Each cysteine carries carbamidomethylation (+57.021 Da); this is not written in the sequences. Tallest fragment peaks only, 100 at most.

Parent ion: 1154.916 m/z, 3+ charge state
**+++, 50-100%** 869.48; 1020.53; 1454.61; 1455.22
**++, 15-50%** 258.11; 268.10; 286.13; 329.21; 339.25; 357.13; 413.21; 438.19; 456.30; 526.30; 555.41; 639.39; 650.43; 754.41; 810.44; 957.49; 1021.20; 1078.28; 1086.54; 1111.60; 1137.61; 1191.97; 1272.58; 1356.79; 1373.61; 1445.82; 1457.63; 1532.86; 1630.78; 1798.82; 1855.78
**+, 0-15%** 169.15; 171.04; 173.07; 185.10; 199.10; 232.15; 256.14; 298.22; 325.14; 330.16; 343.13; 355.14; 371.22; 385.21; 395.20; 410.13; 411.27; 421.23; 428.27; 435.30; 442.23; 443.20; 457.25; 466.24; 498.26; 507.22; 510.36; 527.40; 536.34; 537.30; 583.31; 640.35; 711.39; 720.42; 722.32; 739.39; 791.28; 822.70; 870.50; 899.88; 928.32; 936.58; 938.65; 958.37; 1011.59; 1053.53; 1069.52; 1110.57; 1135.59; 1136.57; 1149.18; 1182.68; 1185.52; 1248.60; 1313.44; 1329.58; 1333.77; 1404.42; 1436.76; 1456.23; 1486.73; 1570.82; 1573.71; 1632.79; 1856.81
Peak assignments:
y1+ 185.10
b2+ 199.10
a3+ 258.11
b3+ 286.13
y2+ 298.22
a4+ 371.22
a5+ 428.27
y3+ 435.30
b5-H2O+ 438.19
b5+ 456.30
b5+ M+1 457.25
y4+ 536.34
b6-H2O+ 537.30
b6+ 555.41
y6+ 650.43
y7+ 810.44
y17++ 899.88
b20-H2O++ 936.58
y8+ 957.49
y8+ M+1 958.37
y20-H2O++ 1011.59
y20++ 1020.53
y21++ 1078.28
y9+ 1086.54
y22++ 1135.59
parent-H2O+++ 1149.18
y10+ 1185.52
y23++ 1191.97
y24++ 1248.60
y11+ 1272.58
y25++ 1313.44
y26++ 1356.79
y12+ 1373.61
y28-H2O++ 1445.82
y28++ 1454.61
y13+ 1486.73
y30++ 1532.86
y14+ 1573.71
y15+ 1630.78
y32++ 1632.79
y17+ 1798.82
y18+ 1855.78
y18+ M+1 1856.81
Possible sequences:
* VVSIGVPVSELLDDPSGPAGSLTSVEFCGGTHLR[+10.0083]	0.99
Molecular formula: C144[13C]6H242N36[15N]4O51S
Calculated mass: 3461.7376 Da
Share of listed intensity explained: 52%
Backbone bonds with an ion: 28 of 33
Protein match: Alanine--tRNA ligase, cytoplasmic (AARS1, P49588)
Location: 696-729
Taxon: Homo sapiens

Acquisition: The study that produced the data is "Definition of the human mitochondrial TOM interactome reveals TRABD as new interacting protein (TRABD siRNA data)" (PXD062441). The sample material stems from Homo sapiens. The sample: strain: HEK293 Flp-In T-REx; material: whole cell lysate; medium: SILAC DMEM high glucose with 10% dialyzed FBS; time: 72 h after siRNA transfection; silac mix: TRABD siRNA versus non-targeting siRNA. Enzymatic digestion was performed using trypsin. Measured on Orbitrap Ascend (HCD). The fragment scans are low resolution (about ±0.5 m/z).